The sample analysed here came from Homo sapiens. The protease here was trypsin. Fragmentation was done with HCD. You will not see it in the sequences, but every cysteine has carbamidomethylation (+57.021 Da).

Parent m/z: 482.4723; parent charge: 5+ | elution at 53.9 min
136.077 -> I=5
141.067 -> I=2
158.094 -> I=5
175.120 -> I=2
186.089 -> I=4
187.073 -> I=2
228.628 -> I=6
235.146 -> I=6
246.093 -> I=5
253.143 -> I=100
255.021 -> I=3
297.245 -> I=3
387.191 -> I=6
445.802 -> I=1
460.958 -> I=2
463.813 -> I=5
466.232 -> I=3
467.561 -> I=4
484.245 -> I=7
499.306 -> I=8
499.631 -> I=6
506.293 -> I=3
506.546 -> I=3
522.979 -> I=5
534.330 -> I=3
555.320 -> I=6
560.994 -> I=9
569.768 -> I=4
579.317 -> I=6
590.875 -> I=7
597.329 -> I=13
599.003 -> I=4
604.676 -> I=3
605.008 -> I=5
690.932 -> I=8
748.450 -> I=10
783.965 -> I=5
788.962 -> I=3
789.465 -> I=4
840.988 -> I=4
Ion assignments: 175.120 is y1, 534.330 is y8++, 590.875 is y9++, 690.932 is y11++, 460.958 is y11+++, 748.450 is y12++, 499.306 is y12+++, 783.965 is y13++, 522.979 is y13+++, 840.988 is y14++, 560.994 is y14+++, 604.676 is y15+++, 387.191 is b4, 484.245 is b5, 597.329 is b6, 158.094 is y1-NH3, 466.232 is b5-H2O, 579.317 is b6-H2O, 136.077 is Imm-Y, 605.008 is y15+++ 13C
Shortlist:
1. VGETPLMNADSILAVKKYFRR (99%)
Calculated monoisotopic mass: 2407.3046 Da
Error: +8.5 ppm
Bonds covered: 10 of 20
Observed mass: 2407.325 Da
Residues the ladder does not order: V1-T4, S11-I12, A14-R20